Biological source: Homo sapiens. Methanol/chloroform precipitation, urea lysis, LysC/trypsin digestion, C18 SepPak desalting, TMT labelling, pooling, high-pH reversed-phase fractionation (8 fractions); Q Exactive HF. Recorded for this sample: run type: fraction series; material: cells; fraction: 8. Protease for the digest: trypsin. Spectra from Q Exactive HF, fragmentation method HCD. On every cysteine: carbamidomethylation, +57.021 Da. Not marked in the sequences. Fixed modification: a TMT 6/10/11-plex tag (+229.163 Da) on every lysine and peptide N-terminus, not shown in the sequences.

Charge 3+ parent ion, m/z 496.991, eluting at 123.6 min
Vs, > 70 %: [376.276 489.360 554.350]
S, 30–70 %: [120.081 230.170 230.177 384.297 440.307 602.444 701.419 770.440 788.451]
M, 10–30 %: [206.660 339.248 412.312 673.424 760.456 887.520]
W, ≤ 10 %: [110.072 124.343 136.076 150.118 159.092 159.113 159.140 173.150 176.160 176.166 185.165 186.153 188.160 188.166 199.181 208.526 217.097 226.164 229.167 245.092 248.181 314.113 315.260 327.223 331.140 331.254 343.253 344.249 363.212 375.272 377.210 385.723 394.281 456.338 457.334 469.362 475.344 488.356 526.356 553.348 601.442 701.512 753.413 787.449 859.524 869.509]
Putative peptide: PINFSVILK
P(correct): 99%
Modified residues: only the fixed ones; Elemental formula: C66[13C]8H123N13[15N]2O16; Bonds covered: 8 of 8; Neutral mass: 1487.951 Da; Residues the ladder does not order: none
Peak identities: 120.081 (imm F); 230.170 (cleaved tag); 327.223 (b1); 376.276 (y1); 412.312 (a2); 440.307 (b2); 489.360 (y2); 526.356 (a3); 554.350 (b3); 602.444 (y3); 673.424 (a4); 701.419 (b4); 701.512 (y4); 760.456 (a5); 770.440 (b5-H2O); 788.451 (b5); 859.524 (a6); 869.509 (b6-H2O); 887.520 (b6)